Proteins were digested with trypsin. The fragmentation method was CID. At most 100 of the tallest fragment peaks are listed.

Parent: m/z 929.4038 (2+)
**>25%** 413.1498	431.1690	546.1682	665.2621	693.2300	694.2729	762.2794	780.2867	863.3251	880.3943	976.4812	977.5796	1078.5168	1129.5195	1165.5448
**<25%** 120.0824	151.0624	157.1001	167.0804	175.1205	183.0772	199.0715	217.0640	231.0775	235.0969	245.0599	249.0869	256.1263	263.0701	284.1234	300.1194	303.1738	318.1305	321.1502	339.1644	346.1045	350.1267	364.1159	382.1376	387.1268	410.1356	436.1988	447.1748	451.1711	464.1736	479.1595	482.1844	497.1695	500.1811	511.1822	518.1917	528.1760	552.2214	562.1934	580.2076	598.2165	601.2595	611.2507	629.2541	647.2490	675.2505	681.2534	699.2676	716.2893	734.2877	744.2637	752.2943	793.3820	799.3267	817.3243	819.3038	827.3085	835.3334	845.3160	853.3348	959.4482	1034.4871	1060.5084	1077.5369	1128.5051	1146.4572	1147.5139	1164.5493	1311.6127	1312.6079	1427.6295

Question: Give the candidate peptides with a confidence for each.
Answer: QATMDFSTPSVFDQQR
Confidence: 0.95

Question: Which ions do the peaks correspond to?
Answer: 120.0824 -> imm. F, 175.1205 -> y_1, 183.0772 -> b_2-NH3, 284.1234 -> b_3-NH3, 303.1738 -> y_2, 694.2729 -> b_6, 959.4482 -> y_8-NH3, 976.4812 -> y_8, 1060.5084 -> y_9-NH3, 1077.5369 -> y_9, 1147.5139 -> b_11-H2O, 1164.5493 -> y_10, 1311.6127 -> y_11, 1312.6079 -> b_12, 1427.6295 -> b_13

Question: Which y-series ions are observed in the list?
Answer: y1, y2, y8, y9, y10 and y11.